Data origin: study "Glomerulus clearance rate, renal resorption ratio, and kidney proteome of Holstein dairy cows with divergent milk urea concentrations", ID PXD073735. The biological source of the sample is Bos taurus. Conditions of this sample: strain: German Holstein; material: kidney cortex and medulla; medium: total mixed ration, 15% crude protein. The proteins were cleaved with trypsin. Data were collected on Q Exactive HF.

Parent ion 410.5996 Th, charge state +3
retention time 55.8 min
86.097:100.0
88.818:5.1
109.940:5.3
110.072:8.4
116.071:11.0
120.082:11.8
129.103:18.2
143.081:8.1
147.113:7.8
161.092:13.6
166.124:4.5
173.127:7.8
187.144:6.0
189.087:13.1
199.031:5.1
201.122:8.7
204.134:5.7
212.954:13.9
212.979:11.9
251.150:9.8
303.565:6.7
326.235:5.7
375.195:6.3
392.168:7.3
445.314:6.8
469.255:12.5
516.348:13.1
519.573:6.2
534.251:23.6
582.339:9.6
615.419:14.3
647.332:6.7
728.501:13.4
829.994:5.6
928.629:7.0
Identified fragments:
ion	m/z
Imm-L/I	86.097
y1-H2O	129.103
y1	147.113
a2	161.092
internal-IS-CO	173.127
b2	189.087
internal-IS	201.122
y4	445.314
y5	516.348
y6	615.419
y7	728.501
Shortlist:
* STISLLVAGLKK (0.99)
Modifications: none
Theoretical neutral mass: 1228.7755 Da
Explained intensity: 52%
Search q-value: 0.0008
Protein: Cytoplasmic dynein 1 heavy chain 1 (DYNC1H1, E1BDX8)
Protein positions: 798-809
Taxon: Bos taurus
Neutral mass: 1228.777 Da
Order not fixed by the main ion series: S1-T2, I3-L5, G9-K11